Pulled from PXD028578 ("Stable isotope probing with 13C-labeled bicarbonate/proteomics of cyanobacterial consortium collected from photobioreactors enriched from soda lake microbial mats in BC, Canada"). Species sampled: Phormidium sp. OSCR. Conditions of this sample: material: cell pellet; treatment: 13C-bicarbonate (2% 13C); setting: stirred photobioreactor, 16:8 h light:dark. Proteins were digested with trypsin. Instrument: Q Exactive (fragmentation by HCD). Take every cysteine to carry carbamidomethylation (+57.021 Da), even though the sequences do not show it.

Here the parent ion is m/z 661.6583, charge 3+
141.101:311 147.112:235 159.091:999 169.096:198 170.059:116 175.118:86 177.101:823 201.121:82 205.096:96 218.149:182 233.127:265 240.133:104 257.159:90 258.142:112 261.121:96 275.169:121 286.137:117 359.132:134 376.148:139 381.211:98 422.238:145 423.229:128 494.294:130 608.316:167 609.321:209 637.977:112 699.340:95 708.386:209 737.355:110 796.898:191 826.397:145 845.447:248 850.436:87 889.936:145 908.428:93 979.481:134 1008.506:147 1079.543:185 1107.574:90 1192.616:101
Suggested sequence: GFWGDLAEKELEWFQK (prob. 99%)
Modified residues: none
Elemental formula: C95H131N21O26
Mass error: -2.2 ppm
Backbone bonds with an ion: 10 of 15
Termini: one end was not made by the enzyme
Matched peaks: imm W at 159.091; a_2 at 177.101; y_1 at 147.112; y_13^2+ at 796.898; y_4 at 608.316; y_3 at 422.238; y_14^2+ at 889.936; y_7 at 979.481; WGD internal at 359.132; y_2 at 275.169; GDL internal at 286.137; y_2-NH3 at 258.142; y_5 at 737.355; b_2 at 205.096; y_8 at 1107.574; y_2-H2O at 257.159; y_6 at 850.436